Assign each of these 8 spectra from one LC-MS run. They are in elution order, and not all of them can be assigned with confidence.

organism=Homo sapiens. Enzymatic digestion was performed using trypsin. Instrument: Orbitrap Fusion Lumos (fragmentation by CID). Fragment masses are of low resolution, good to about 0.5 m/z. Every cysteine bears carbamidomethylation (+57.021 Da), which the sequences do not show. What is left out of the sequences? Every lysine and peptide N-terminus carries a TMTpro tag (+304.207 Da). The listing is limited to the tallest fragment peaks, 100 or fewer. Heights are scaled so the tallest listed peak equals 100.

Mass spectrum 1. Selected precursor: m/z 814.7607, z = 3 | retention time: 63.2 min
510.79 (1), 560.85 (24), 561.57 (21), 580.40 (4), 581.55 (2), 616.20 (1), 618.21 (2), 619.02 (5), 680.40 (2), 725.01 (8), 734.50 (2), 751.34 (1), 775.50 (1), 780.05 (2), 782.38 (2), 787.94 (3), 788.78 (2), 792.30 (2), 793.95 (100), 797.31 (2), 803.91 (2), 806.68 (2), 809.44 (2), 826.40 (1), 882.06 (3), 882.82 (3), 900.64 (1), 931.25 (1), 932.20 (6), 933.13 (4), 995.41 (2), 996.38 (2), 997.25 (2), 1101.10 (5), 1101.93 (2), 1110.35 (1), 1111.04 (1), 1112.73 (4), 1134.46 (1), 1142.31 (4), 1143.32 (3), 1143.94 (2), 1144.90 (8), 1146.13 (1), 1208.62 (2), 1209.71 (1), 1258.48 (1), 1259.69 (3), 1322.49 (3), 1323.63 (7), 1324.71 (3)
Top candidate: M(+15.99)LDAEDIVN(+0.98)TARPDEK, probability 0.95
Calculated mass: 2441.2605 Da | Matched intensity: 17% | Protein's organism: Homo sapiens
Peaks accounted for: y7++ 560.85; b14++ 932.20; y2+ 580.40; y13++ 882.06; b9+ 1322.49; b6+ 995.41; b3+ 680.40; y2+ 13C 581.55

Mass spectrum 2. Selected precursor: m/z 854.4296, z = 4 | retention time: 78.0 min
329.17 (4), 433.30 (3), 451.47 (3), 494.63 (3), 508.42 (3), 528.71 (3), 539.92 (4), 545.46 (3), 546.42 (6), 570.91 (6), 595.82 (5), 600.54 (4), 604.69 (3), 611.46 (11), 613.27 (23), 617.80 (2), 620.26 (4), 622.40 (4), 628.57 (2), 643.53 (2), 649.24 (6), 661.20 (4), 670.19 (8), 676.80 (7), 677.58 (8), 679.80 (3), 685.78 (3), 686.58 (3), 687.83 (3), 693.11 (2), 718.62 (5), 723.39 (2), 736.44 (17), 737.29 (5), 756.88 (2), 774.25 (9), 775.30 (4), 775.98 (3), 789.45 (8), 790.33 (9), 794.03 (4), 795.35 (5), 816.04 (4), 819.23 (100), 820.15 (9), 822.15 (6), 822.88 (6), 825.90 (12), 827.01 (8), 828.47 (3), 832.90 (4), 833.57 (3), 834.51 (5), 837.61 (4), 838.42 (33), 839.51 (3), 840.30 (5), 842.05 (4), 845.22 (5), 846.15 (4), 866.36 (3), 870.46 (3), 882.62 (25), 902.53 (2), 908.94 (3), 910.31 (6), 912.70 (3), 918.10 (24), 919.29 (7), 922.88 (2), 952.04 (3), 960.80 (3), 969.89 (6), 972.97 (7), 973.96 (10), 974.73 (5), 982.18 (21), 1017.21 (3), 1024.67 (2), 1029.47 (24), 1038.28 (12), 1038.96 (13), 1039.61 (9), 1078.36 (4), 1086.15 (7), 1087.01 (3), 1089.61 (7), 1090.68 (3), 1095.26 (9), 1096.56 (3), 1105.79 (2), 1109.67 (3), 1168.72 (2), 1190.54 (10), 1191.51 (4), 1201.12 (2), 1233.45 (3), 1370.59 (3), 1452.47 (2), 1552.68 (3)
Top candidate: QLDQCEM(+15.99)ILQASEYEDLEHKPGR at M+1, probability 0.99
Calculated mass: 3412.6888 Da | Matched intensity: 26% | Protein's organism: Homo sapiens
Peaks accounted for: y12++ 882.62; y13++ 918.10; b20+++ or y15-H2O++ 1029.47; b7++ 613.27; y14++ 982.18; y15++ 1038.96; b11++ 825.90; y16++ 1095.26; b10++ 790.33; b4+ 789.45; b2+ 546.42; y3+ 329.17; b1+ 433.30; y17++ 1168.72

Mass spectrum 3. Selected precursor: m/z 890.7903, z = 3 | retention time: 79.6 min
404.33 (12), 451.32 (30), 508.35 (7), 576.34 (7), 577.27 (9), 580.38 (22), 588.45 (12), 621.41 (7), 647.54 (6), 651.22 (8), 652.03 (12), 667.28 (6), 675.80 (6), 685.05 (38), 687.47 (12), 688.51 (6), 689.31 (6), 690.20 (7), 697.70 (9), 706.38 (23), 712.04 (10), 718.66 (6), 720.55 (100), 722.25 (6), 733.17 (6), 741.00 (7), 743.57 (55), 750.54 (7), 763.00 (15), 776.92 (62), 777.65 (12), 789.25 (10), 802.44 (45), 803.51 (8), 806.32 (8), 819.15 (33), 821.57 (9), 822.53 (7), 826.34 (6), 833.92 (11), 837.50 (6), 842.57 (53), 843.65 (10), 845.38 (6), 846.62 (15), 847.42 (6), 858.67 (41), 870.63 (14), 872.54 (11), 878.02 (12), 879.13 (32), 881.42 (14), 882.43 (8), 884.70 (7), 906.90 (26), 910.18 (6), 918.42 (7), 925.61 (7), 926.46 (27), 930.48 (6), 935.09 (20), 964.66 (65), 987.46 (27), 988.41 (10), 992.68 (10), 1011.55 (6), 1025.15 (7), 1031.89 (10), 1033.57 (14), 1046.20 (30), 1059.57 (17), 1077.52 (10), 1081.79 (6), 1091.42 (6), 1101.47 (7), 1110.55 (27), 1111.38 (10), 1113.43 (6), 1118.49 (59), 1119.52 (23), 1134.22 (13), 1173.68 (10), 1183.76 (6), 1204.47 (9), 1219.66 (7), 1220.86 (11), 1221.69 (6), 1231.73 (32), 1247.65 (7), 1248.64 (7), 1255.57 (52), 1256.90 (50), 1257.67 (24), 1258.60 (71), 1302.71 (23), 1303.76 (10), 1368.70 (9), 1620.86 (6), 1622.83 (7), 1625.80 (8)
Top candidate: VLAVN(+0.98)QENEHLMEDYEK, probability 0.98
Calculated mass: 2669.3504 Da | Matched intensity: 55% | Protein's organism: Homo sapiens
Peaks accounted for: b10++ 720.55; b14++ 964.66; b11++ 776.92; y6+ 1118.49; y3+ 743.57; b12++ 842.57; b5+ 802.44; y4+ 858.67; y8++ 685.05; y7+ 1231.73; b15++ 1046.20; y1+ 451.32; y5+ 987.46; b16++ 1110.55; b13++ 906.90; y6+ 13C 1119.52; b9+ 1302.71; y2+ 580.38; y12++ 935.09; b7+ 1059.57; y16++ 1134.22; b3+ 588.45; b4+ 687.47; b9++ 652.03; b1+ 404.33; y13++ 992.68; b8+ 1173.68; y15++ 1077.52; b9+ 13C 1303.76; y5+ 13C 988.41; y8+ 1368.70; y10++ 806.32; b5+ 13C 803.51; b4+ 13C 688.51; b6+ 930.48

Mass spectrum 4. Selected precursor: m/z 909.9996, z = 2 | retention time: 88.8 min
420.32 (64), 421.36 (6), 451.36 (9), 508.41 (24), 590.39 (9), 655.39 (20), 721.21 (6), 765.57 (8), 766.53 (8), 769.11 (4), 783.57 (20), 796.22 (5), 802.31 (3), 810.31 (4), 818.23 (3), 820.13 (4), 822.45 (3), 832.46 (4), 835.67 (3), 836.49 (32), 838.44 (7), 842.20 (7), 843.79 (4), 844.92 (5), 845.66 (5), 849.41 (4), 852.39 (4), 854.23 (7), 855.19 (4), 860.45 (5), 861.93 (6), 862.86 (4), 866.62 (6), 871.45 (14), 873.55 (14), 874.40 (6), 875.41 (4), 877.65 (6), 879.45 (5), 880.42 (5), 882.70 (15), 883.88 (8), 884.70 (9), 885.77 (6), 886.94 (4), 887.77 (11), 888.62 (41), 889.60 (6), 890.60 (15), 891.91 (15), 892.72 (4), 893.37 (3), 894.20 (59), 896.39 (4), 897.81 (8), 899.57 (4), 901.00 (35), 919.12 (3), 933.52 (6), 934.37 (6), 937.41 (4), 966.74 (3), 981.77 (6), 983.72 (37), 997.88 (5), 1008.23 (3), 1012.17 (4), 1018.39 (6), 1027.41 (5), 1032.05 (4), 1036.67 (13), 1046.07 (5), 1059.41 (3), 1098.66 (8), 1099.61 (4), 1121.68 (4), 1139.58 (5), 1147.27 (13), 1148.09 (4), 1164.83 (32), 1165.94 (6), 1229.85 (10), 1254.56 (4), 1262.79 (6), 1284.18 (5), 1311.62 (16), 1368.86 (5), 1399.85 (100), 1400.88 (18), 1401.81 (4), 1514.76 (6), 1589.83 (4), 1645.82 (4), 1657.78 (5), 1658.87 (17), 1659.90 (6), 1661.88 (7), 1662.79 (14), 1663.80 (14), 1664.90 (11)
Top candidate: N(+0.98)GIMDTVQFGK, probability 0.99
Calculated mass: 1817.9843 Da | Matched intensity: 48% | Protein's organism: Homo sapiens
Peaks accounted for: y10+ 1399.85; b1+ 420.32; y6+ 983.72; precursor-H2O++ 901.00; b8+ 1164.83; b5+ 836.49; y2+ 508.41; y4+ 783.57; y3+ 655.39; y10+ 13C 1400.88; b9+ 1311.62; y5+ 882.70; b7+ 1036.67; y8+ 1229.85; y1+ 451.36; b3+ 590.39; y4-H2O+ 765.57; y5+ 13C 883.88; y7+ 1098.66; b8+ 13C 1165.94; b1+ 13C 421.36; b10+ 1368.86; y7+ 13C 1099.61; y6-NH3+ 966.74

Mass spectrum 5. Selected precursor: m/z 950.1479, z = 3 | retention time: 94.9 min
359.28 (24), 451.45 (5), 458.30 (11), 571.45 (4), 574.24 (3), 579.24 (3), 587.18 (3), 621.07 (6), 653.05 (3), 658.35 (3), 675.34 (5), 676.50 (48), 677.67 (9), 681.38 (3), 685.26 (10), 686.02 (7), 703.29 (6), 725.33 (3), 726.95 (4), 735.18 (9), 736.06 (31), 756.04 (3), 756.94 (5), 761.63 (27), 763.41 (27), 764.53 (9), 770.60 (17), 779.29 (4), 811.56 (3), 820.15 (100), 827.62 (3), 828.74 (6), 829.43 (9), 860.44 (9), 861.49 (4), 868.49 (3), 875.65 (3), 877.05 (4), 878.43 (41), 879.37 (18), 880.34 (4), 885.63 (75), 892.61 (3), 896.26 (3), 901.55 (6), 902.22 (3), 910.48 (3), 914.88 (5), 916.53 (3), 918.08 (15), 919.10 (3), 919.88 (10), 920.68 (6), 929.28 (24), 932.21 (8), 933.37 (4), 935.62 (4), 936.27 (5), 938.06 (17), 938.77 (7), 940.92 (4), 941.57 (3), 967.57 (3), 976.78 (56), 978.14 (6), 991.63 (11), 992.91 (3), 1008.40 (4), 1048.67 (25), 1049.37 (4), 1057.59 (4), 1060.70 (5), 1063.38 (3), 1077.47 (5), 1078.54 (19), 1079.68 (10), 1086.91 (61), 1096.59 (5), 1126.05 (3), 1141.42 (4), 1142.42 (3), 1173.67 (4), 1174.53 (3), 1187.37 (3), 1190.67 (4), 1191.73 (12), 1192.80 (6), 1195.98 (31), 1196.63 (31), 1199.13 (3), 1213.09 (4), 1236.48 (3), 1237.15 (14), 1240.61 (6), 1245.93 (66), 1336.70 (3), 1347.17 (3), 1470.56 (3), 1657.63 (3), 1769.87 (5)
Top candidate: ECSEAMEVETSVISIDSPQK at M+1, probability 0.99
Calculated mass: 2846.4175 Da | Matched intensity: 56% | Protein's organism: Homo sapiens
Peaks accounted for: b12-H2O++ 820.15; b13++ 885.63; b17++ 1086.91; b15-H2O++ 976.78; y3+ 676.50; y5+ 878.43; b10++ 736.06; y4+ 763.41; b14++ 929.28; y7+ 1078.54; y5+ 13C 879.37; b11-H2O++ 770.60; y8+ 1191.73; y6+ 991.63; b9++ 685.26; b14-H2O++ 919.88; y7+ 13C 1079.68; y3+ 13C 677.67; y5-H2O+ 860.44; y4+ 13C 764.53; b8+ 1240.61; y8+ 13C 1192.80; y1+ 451.45; b13+ 1769.87; b7+ 1141.42; y8-H2O+ 1173.67; y2+ 579.24; y8-H2O+ 13C 1174.53; b3+ 681.38; b10+ 1470.56; b7+ 13C 1142.42

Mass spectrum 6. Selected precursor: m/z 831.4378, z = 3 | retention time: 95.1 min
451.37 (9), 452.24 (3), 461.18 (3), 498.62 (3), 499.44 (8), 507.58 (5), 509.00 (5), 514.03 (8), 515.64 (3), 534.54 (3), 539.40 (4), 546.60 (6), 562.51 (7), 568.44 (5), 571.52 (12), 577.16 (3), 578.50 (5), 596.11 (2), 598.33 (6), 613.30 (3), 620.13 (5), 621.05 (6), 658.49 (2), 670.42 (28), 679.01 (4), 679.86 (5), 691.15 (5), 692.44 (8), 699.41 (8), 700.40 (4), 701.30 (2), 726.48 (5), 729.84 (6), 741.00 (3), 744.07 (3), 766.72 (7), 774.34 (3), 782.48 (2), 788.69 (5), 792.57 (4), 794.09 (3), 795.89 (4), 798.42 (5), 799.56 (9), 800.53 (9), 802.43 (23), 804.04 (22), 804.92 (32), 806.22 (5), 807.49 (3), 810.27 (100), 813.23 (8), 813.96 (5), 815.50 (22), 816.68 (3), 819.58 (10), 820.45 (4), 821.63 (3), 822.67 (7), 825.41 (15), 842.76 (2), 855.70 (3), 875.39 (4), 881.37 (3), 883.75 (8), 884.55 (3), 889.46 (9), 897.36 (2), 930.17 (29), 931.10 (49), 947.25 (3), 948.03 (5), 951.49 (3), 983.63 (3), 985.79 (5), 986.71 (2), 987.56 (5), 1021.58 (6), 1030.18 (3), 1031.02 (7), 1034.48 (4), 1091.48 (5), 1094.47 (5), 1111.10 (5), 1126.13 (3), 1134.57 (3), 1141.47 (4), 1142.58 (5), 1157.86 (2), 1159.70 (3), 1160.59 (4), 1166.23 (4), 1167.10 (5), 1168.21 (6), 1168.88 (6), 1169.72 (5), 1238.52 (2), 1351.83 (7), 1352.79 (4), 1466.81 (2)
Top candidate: SDALETLGFLN(+0.98)HYQM(+15.99)K, probability 0.98
Calculated mass: 2491.2914 Da | Matched intensity: 15% | Protein's organism: Homo sapiens
Peaks accounted for: b12++ or b5-H2O+ 802.43; precursor-H2O+++ 825.41; y6++ 571.52; y1+ 451.37; y4+ 889.46; y5++ 514.03; b10+ 1351.83; y2+ 598.33; b3+ 578.50; y3+ 726.48; b10+ 13C 1352.79; y1+ 13C 452.24; b11+ 1466.81

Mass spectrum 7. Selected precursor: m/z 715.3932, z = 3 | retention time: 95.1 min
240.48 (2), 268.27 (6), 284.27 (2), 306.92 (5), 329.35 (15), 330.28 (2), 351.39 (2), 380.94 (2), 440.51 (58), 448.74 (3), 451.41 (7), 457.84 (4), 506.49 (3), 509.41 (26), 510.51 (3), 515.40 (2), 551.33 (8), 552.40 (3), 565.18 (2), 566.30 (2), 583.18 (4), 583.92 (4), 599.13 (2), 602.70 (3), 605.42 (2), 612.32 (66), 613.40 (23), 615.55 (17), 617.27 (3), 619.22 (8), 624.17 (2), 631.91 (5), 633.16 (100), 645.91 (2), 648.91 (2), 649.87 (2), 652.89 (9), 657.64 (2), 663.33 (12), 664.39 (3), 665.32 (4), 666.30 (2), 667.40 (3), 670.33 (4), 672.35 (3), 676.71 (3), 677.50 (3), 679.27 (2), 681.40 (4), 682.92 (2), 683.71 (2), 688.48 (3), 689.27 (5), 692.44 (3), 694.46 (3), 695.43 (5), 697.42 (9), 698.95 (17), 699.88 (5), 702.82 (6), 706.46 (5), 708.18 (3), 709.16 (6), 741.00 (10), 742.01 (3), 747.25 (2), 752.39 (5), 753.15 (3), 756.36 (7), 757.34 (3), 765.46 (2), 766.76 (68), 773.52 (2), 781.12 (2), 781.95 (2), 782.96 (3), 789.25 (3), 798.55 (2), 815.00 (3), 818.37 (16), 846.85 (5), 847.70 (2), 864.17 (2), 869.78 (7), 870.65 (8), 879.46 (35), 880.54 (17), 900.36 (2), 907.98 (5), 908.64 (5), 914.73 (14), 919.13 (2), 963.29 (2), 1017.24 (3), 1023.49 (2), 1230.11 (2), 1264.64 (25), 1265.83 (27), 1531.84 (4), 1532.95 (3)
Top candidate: GFPGPPGPPGVPGLPGEPGR at M+1, probability 0.99
Calculated mass: 2142.1547 Da | Matched intensity: 63% | Protein's organism: Homo sapiens
Peaks accounted for: b11++ 633.16; b14++ 766.76; y6+ 612.32; y9++ 440.51; y9+ 879.46; b2+ 509.41; b11+ 1264.64; y6+ 13C 613.40; y13++ 615.55; y9+ 13C 880.54; y18++ 818.37; y3+ 329.35; b7+ 914.73; b4+ 663.33; y16++ 741.00; b12++ 681.40; b14+ 1531.84; b4+ 13C 664.39; b14+ 13C 1532.95; y15++ 692.44; b15++ 815.00; b2+ 13C 510.51; y5+ 515.40

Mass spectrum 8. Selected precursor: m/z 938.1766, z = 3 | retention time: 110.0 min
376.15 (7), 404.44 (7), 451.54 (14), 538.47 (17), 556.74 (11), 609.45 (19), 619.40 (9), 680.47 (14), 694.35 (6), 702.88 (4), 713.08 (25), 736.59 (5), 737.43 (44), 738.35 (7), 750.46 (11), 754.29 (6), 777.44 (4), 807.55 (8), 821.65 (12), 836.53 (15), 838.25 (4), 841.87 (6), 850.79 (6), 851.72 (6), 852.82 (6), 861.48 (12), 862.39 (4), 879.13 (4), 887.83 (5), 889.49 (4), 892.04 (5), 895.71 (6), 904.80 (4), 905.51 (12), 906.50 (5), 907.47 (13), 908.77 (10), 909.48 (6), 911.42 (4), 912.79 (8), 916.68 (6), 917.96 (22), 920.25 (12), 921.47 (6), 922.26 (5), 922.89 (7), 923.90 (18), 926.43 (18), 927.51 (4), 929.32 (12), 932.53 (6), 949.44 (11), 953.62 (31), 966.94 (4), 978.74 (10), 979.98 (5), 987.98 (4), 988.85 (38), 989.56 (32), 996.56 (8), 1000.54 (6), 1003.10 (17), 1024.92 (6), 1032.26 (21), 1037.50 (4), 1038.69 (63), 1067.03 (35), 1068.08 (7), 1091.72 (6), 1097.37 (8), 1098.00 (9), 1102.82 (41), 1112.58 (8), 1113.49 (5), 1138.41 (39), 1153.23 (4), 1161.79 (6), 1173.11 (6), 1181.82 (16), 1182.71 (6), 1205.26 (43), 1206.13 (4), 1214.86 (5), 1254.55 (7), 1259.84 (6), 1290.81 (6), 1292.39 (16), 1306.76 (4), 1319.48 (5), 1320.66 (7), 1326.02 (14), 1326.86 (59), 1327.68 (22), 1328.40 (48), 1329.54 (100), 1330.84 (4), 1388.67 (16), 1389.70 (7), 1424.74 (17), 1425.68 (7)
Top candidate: no reliable match